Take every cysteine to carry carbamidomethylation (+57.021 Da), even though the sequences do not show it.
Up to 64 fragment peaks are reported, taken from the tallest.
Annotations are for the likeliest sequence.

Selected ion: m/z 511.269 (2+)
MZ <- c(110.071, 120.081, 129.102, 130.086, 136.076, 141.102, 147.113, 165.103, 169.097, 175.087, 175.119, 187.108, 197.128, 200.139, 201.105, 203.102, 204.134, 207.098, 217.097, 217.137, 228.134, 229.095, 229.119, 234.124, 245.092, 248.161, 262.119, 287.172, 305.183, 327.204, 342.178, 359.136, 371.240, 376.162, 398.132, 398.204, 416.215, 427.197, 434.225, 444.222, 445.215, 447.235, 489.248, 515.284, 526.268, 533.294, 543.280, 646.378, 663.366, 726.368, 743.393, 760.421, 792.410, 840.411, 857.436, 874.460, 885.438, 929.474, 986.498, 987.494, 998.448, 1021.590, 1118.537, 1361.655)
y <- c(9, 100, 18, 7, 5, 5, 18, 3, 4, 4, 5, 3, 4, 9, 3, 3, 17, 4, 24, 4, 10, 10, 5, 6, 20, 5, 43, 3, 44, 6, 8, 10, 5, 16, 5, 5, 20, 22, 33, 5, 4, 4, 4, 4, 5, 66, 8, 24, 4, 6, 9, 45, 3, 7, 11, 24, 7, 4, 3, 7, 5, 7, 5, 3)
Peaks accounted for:
  147.113 y1 +K
  204.134 y2 +G
  305.183 y3 +T
  434.225 y4 +E
  533.294 y5 +V
  646.378 y6 +I
  760.421 y7 +N
  874.460 y8 +N
  262.119 b2 +FN
  376.162 b3 +N
  489.248 b4 +I
  129.102 y1-H2O
  130.086 y1-NH3
  187.108 y2-NH3
  287.172 y3-H2O
  416.215 y4-H2O
  515.284 y5-H2O
  743.393 y7-NH3
  857.436 y8-NH3
  245.092 b2-NH3
  359.136 b3-NH3
  234.124 a2
  200.139 int(NI-CO)
  228.134 int(NI)
  229.095 int(NN)
  229.119 int(VE)
  327.204 int(NIV)
  342.178 int(NNI)
  120.081 immonium F
Match: FNNIVETGK
Chance of being right: 99%
Modifications: none
Molecular formula: C45H72N12O15
Share of listed intensity explained: 74%
Bond coverage: 8 of 8
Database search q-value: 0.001
Observed mass: 1020.523 Da
Cleavage: one end was not made by the enzyme

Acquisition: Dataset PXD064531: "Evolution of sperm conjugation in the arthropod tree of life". Sample conditions: organism: Cuerna striata; material: spermatostyles (pooled from several males); extract: SDS-PAGE gel slice, in-gel tryptic digest; fraction: gel slice 4. Enzymatic digestion was performed using trypsin. Data were collected on Orbitrap Fusion Lumos.